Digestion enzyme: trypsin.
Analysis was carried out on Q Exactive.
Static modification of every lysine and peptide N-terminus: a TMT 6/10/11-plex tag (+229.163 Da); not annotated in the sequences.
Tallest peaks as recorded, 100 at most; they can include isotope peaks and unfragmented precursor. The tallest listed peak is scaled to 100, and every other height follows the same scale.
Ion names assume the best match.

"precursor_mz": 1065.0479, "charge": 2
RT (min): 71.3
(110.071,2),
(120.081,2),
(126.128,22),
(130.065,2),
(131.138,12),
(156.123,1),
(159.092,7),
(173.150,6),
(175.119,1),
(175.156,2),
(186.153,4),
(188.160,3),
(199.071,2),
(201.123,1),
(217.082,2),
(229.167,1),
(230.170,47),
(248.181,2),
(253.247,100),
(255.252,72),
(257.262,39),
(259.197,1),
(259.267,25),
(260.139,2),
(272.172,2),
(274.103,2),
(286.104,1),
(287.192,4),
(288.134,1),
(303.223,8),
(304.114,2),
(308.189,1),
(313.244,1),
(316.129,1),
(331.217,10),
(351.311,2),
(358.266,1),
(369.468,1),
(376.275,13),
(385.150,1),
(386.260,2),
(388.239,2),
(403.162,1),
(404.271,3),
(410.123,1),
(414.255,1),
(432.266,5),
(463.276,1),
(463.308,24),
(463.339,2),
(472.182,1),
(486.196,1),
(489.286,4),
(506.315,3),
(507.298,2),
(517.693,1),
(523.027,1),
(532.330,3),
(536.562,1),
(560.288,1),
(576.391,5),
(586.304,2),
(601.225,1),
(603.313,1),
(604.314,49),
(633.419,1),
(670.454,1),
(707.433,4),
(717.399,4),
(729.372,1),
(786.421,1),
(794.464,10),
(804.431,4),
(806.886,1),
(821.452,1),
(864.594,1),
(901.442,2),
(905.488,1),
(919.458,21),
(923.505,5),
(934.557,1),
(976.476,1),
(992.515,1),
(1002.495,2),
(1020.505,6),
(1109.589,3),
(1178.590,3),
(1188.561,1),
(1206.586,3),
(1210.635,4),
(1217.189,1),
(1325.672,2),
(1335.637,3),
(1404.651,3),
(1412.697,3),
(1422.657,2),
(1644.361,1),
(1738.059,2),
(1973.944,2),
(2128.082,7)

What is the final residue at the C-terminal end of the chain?
That is lysine (K).

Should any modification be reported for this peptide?
No.

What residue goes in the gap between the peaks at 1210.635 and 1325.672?
The distance between the peaks is 115.037, which fits the residue mass of aspartate (D), 115.027.

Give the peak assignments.
y1 +K 376.275; y2 +S 463.308; y3 +I 576.391; y4 +M 707.433; y5 +S 794.464; y6 +E 923.505; y7 +W 1109.589; y8 +T 1210.635; y9 +D 1325.672; y10 +S 1412.697; b1 +T 331.217; b2 +T 432.266; b3 +G 489.286; b4 +D 604.314; b5 +I 717.399; b6 +S 804.431; b7 +D 919.458; b8 +T 1020.505; b9 +W 1206.586; b10 +E 1335.637; b11 +S 1422.657; y1-H2O 358.266; y6-H2O 905.488; b2-H2O 414.255; b4-H2O 586.304; b6-H2O 786.421; b7-H2O 901.442; b8-H2O 1002.495; b11-H2O 1404.651; a1 303.223; a2 404.271; a8 992.515; a9 1178.590; int. TGD 274.103; int. SDT-H2O 286.104; int. SDT 304.114; int. DTW-H2O 385.150; int. DTW 403.162; imm W 159.092; tag ion 230.170; reporter ion 126.128; reporter ion 131.138

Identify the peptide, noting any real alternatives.
* TTGDISDTWESMISK | 99%

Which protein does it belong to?
Alpha-galactosidase (KIW84_033899, A0A9D4XZU2, Pisum sativum), residues 222 to 236; number of other genes with the same peptide: 1.

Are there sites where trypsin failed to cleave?
There are none.